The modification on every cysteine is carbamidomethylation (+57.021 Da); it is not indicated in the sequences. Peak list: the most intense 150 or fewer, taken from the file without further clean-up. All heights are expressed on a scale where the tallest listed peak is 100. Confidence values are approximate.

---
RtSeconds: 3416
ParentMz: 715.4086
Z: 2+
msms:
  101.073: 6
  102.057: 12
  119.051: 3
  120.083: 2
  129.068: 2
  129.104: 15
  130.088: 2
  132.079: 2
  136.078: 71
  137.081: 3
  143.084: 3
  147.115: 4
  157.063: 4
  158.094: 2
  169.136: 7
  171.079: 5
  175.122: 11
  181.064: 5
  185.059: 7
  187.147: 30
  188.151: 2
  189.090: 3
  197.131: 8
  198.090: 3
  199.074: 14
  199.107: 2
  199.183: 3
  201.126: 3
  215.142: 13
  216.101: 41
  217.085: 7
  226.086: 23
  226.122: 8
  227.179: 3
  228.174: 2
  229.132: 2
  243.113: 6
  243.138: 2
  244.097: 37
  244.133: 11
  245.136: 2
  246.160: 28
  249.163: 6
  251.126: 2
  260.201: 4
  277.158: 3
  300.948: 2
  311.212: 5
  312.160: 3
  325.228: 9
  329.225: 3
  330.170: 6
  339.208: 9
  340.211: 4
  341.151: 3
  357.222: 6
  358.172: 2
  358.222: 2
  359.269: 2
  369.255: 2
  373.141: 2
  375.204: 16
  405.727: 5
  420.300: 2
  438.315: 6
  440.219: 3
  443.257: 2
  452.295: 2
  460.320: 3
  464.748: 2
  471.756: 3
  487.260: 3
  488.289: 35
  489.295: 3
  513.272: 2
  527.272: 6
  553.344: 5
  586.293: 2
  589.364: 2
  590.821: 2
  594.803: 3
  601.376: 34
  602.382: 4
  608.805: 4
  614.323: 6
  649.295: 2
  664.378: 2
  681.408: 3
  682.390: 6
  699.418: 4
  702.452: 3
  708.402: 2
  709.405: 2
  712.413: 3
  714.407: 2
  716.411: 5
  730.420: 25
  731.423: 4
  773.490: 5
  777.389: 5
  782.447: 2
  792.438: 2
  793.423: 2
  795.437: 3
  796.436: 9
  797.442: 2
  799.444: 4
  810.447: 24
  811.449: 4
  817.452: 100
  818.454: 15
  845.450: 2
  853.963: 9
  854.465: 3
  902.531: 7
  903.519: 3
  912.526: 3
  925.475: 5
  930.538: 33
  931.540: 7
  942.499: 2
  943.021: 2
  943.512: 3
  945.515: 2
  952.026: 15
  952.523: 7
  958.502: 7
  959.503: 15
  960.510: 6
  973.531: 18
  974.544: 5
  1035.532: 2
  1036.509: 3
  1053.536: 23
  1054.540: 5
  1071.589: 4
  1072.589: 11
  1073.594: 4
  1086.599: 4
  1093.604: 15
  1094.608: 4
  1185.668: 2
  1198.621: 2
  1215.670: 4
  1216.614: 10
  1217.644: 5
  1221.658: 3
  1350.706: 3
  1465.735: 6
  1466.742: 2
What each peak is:
y(1)	147.115
y(2)	260.201
y(4)	460.320
y(5)	589.364
y(6)	702.452
y(7)	773.490
y(8)	902.531
y(11)	1215.670
b(2)	215.142
y(1)-H2O	129.104
y(1)-NH3	130.088
y(8)-NH3++	443.257
b(2)-H2O	197.131
b(3)-NH3	312.160
b(4)-NH3	440.219
a(2)	187.147
Imm-Q	101.073
Imm-E	102.057
a(2) isotope	188.151
Best candidate: TLNQAEALESILK
Match confidence: 90%
Modified residues: none
Molecular formula: C62H108N16O22
Monoisotopic mass: 1428.7824 Da
Protein match: Adenylate kinase (adk, A0A2R7ZTX9)
Order not shown by the fragments: T1-L2, N3-A5, S10-I11
Likely interfering peptide: NEPVKIDEQYLSEIIEAR (3+, m/z 716.05): y(1) 175.122, b(2) 244.097, y(2) 246.160, b(3) 341.151, y(3) 375.204, y(4) 488.289, y(5) 601.376, b(6) 681.408, y(6) 730.420, b(7) 796.436, y(7) 817.452, b(8) 925.475, y(8) 930.538, b(9) 1053.536, y(9) 1093.604, y(10) 1221.658, y(11) 1350.706, y(12) 1465.735

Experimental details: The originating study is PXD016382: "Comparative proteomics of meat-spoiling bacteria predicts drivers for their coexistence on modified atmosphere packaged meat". enzyme=trypsin. Fragmentation: HCD; instrument: Q Exactive HF-X.